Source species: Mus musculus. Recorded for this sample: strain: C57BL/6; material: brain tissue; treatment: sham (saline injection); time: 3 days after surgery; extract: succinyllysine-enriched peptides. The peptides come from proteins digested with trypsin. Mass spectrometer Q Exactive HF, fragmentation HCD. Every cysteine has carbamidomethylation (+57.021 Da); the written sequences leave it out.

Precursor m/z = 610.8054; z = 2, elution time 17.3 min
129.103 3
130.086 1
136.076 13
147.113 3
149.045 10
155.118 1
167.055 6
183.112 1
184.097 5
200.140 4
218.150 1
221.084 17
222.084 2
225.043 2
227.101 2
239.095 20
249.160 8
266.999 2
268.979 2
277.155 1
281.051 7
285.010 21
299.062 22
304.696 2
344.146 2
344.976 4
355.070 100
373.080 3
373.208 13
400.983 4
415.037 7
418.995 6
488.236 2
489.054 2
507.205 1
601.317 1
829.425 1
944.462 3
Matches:
1) LYDK[Succinyl]IDPEK [99%]
Molecular formula: C55H85N11O20
Precursor error: -0.8 ppm
Bond coverage: 6 of 8
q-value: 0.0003
Source protein: Acyl carrier protein, mitochondrial (Ndufab1, Q9CR21)
Precursor neutral mass: 1219.596 Da
Order not fixed by the main ion series: L1-Y2, P7-E8
Ion assignments:
* 147.113 = y1
* 373.208 = y3
* 488.236 = y4
* 601.317 = y5
* 829.425 = y6
* 944.462 = y7
* 277.155 = b2
* 129.103 = y1-H2O
* 130.086 = y1-NH3
* 249.160 = a2
* 136.076 = immonium Y